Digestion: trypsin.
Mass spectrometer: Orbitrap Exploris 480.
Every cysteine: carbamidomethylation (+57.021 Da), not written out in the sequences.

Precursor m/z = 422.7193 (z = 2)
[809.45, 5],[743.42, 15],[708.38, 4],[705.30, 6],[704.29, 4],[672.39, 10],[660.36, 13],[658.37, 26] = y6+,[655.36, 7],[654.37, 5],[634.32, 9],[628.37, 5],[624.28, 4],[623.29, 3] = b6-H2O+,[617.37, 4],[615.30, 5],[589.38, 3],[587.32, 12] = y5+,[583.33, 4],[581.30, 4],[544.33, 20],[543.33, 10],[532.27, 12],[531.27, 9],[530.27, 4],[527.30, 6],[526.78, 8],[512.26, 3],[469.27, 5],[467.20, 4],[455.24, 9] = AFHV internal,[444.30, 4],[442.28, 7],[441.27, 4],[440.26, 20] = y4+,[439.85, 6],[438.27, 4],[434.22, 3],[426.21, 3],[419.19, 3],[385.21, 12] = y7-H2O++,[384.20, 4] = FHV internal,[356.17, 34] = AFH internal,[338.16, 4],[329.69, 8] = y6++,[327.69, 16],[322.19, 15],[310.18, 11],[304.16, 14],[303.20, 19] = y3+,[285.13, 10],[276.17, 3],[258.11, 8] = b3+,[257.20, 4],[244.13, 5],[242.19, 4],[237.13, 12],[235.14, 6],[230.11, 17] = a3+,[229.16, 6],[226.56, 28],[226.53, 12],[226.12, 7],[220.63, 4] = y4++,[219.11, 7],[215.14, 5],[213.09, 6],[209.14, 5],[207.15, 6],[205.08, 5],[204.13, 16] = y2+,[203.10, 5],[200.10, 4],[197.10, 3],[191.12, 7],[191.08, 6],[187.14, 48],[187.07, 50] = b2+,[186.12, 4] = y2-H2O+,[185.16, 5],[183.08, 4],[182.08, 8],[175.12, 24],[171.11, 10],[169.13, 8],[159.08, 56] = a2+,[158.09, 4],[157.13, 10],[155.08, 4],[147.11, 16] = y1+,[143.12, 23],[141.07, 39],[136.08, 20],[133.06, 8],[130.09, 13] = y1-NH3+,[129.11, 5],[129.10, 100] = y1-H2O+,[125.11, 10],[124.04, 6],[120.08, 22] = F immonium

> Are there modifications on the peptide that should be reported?
No reportable modification.

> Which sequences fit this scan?
GEAFHVGK
Conf.: 99%

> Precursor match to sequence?
The m/z should be 422.7192 in theory, so the error is +0.2 ppm.